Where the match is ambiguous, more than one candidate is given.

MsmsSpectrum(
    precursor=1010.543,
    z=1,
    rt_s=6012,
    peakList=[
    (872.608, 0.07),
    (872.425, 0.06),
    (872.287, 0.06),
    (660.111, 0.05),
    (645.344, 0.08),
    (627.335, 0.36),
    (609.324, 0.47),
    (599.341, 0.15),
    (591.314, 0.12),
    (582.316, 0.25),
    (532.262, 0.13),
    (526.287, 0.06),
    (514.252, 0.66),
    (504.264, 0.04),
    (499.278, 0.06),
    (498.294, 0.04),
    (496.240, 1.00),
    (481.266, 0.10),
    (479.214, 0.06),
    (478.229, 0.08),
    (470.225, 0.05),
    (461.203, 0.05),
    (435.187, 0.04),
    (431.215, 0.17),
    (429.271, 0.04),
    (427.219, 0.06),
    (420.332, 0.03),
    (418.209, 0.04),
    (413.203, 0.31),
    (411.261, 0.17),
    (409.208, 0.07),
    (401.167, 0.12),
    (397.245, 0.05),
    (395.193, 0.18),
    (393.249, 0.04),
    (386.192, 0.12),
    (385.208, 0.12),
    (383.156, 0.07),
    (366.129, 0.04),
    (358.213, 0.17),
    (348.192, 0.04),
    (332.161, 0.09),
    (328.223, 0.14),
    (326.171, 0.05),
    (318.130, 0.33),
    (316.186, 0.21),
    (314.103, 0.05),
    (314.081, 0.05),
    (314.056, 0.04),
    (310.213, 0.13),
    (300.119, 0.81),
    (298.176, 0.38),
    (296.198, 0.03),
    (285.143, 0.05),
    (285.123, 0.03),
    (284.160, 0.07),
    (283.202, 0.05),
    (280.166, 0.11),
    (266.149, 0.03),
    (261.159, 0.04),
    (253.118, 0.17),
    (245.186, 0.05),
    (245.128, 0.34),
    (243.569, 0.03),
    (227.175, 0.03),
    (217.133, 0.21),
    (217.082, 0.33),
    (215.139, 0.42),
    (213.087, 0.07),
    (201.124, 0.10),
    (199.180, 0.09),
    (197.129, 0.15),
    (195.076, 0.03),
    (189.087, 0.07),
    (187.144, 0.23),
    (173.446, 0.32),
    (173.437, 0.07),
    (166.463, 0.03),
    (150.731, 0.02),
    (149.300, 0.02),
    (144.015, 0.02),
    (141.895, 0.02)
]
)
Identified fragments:
253.118,y2
217.082,b2
318.130,b3
431.215,b4
532.262,b5
645.344,b6
348.192,y3-H2O
413.203,b4-H2O
514.252,b5-H2O
627.335,b6-H2O
189.087,a2
504.264,a5
298.176,int(TLT-H2O)
310.213,int(LTL-H2O)
316.186,int(TLT)
328.223,int(LTL)
429.271,int(TLTL)
What it could be:
#1 SETLTLLSF, 99%
Mods: none
Matched intensity: 31%
Source protein: Rho guanine nucleotide exchange factor 17 (ARHGEF17, Q96PE2)
Protein positions: 469-477
Neutral mass: 1009.536 Da
Stretches of unproven order: S1-E2, S8-F9

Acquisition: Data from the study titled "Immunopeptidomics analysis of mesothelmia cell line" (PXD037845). Taxon: Homo sapiens. Measurement was carried out with no protease digestion. Instrument used: Orbitrap Fusion.